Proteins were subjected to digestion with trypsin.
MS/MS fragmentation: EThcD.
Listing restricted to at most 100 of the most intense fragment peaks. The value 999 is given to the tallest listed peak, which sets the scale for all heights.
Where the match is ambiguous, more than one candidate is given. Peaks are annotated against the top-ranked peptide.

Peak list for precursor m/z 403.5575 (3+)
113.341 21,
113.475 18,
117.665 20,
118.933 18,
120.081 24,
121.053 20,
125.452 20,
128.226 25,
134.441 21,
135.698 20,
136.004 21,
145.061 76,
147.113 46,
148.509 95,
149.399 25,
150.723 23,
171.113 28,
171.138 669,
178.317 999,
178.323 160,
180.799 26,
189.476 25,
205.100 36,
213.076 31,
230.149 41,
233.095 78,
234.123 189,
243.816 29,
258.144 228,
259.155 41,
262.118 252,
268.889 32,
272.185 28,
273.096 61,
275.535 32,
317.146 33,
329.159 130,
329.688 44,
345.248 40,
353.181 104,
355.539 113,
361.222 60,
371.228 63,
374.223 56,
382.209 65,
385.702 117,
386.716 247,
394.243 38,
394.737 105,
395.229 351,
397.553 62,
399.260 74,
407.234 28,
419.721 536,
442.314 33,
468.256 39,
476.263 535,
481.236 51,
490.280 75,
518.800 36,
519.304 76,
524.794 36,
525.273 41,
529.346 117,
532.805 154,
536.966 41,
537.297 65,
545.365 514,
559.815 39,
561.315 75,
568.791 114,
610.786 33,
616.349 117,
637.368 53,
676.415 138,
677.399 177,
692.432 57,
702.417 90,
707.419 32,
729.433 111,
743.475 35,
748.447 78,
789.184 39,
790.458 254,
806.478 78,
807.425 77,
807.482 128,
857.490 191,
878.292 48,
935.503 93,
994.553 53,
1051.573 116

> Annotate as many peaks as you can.
419.721,y7^2+
476.263,y8^2+ +L
532.805,y9^2+ +I
355.539,y9^3+
561.315,y10^2+ +G
353.181,z3 +HGR
481.236,z4 +Q
935.503,z8
468.256,z8^2+
524.794,z9^2+ +I
145.061,b2 +SG
258.144,b3 +I
371.228,b4 +L
616.349,c6
729.433,c7 +L
857.490,c8 +Q
994.553,c9 +H
1051.573,c10 +G
230.149,a3
397.553,precursor-18^3+

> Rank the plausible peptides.
SGILPMLQHGR (99%)